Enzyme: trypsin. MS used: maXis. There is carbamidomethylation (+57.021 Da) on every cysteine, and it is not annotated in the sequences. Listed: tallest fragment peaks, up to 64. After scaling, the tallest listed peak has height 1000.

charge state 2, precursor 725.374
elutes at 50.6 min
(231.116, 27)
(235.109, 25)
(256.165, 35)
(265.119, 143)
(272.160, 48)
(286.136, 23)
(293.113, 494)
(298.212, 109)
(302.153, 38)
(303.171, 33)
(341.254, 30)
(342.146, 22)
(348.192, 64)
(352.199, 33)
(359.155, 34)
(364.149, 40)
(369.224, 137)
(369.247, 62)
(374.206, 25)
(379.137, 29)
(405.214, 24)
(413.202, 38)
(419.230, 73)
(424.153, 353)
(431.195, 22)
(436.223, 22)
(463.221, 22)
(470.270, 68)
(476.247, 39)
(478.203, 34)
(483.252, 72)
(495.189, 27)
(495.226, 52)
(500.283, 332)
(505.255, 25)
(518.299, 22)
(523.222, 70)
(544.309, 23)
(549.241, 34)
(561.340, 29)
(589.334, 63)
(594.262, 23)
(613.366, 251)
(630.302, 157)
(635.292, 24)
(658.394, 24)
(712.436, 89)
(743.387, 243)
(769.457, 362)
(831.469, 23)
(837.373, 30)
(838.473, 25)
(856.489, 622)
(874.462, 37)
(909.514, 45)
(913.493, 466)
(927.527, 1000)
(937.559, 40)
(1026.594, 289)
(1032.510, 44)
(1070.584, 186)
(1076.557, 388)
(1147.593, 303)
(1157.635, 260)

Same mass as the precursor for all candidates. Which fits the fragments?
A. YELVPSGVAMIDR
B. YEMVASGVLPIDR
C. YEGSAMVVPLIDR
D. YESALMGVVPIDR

Chosen: B (YEMVASGVLPIDR).

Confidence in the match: 99%
Fragment ions:
231.116	int. MV
265.119	a2
293.113	b2
302.153	int. MVA
424.153	b3
431.195	int. EMVA
483.252	y4-NH3
495.226	a4
500.283	y4
523.222	b4
594.262	b5
613.366	y5
712.436	y6
769.457	y7
838.473	y8-H2O
856.489	y8
909.514	y9-H2O
927.527	y9
1026.594	y10
1157.635	y11